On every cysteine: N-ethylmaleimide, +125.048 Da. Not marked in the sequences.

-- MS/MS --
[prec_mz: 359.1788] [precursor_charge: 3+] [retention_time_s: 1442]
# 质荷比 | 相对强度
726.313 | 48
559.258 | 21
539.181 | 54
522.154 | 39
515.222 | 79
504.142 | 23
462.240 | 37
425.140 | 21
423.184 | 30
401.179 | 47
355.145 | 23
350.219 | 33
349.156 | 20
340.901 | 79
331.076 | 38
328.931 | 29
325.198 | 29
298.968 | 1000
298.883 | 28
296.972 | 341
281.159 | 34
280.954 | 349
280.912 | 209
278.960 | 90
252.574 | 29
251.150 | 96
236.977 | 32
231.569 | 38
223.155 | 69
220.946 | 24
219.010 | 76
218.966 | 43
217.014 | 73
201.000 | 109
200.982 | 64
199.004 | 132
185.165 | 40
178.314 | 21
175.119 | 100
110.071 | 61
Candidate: unidentified

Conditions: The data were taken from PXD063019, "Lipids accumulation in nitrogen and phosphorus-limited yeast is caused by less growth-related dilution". Species in the dataset: Yarrowia lipolytica and Rhodotorula toruloides. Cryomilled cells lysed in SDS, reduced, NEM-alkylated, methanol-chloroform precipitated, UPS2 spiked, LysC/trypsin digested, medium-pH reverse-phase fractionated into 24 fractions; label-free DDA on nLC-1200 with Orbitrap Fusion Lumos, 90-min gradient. Recorded for this sample: strain: IFO0880; material: cells; method: label-free data-dependent acquisition, Orbitrap Fusion Lumos. Digestion of the proteins employed trypsin. Fragmentation used: HCD.